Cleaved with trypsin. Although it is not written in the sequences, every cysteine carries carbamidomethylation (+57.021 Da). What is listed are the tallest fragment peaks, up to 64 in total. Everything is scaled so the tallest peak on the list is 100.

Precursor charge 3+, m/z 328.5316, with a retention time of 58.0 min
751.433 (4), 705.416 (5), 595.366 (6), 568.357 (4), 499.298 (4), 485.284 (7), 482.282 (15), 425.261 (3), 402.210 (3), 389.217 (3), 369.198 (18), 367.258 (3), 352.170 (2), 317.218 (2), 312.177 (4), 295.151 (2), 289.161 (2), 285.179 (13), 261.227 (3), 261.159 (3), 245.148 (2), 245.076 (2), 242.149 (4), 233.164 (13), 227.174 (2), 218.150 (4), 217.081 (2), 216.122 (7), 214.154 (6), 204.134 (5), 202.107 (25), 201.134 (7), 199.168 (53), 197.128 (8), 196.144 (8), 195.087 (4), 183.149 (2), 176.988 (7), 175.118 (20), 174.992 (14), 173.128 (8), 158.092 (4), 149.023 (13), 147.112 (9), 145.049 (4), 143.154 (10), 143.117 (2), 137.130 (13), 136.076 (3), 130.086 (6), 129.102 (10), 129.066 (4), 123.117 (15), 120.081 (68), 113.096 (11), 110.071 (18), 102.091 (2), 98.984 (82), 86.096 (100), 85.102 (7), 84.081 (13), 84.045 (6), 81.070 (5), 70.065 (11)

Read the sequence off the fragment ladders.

The neutral mass calculated from the precursor m/z 328.5316 and charge 3+ is 982.573 Da.

The y ions, taken from the C-terminus, build up from water plus a proton (19.018):
y1 175.118: +156.100 = R
y2 312.177: +137.059 = H
y3 369.198: +57.021 = G
y4 482.282: +113.084 = L/I
y5 595.366: +113.084 = L/I
How far from the last y ion to MH+? 388.21 = a gap, left open

The b ladder begins at 1.007 (a proton) and is read from the N-terminus:
b2 261.159: +260.152 = a gap, perhaps F + L/I
b3 389.217: +128.058 = Q

So far the sequence reads (260.152 Da)QLLGHR, with masses in place of the unread parts. Read L as L or I.

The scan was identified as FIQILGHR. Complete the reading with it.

The gap of 260.152 is FI, calculated 260.152.
Calculated mass 982.571 Da; observed 982.573 Da.

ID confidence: 99%
Identified fragments: imm Q-NH3 (84.045) | imm L/I (86.096) | imm H (110.071) | imm F (120.081) | y1-NH3 (158.092) | y1 (175.118) | a2 (233.164) | b2 (261.159) | y2-NH3 (295.151) | y2 (312.177) | y3-NH3 (352.170) | y3 (369.198) | b3 (389.217) | y4 (482.282) | y5 (595.366)